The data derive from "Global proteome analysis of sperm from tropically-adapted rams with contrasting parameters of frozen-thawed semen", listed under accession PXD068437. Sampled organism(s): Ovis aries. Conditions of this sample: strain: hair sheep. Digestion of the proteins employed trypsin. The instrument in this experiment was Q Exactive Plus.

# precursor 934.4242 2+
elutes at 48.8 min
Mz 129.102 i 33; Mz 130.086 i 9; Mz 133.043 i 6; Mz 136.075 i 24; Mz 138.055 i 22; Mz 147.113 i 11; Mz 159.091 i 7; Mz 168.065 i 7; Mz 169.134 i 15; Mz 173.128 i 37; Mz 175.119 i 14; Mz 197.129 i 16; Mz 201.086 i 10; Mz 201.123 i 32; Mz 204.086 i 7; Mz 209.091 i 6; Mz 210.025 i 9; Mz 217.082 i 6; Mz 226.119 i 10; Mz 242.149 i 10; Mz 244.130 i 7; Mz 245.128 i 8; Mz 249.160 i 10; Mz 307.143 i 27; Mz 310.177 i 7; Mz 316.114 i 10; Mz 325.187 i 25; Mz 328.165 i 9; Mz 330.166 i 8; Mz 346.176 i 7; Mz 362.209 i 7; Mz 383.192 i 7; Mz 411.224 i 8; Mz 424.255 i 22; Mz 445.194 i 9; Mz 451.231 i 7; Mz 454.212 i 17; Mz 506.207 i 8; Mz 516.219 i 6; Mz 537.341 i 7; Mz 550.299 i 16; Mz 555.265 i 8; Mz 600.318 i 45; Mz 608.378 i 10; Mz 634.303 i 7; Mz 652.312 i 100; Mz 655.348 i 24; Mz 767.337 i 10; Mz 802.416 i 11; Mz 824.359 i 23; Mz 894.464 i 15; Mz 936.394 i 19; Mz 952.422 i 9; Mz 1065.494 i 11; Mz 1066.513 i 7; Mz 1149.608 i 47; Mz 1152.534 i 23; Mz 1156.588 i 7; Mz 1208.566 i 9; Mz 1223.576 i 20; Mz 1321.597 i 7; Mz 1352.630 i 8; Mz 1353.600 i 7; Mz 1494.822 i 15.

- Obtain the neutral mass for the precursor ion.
  Taking the proton mass 1.00728 off the m/z and then multiplying by 2 gives 1866.834 Da.

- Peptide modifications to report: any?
  Yes, specifically carbamidomethylation on C16.

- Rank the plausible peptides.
  SLEDAEASLQGDPTFC[+57.0215]K
Confidence in the match: 99%
Could also be: none found

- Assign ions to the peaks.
  652.312,y(5)
173.128,a(2)
129.102,y(1)-18
201.123,b(2)
307.143,y(2)
1152.534,y(10)
824.359,y(7)
1223.576,y(11)
454.212,y(3)
147.113,y(1)
1065.494,y(9)
767.337,y(6)
316.114,int. EDA
952.422,y(8)
445.194,b(4)
130.086,y(1)-17
328.165,int. PTF-18
330.166,b(3)
555.265,y(4)
1352.630,y(12)
506.207,int. PTFC[+57.0215]
634.303,y(5)-18
346.176,int. PTF
133.043,imm. C(cam)

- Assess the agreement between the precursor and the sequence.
  The m/z should be 934.4226 in theory, so the error is +1.8 ppm.

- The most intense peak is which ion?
  Identity of m/z 652.312: y(5) - the last 5 residues (PTFCK), charge 1+.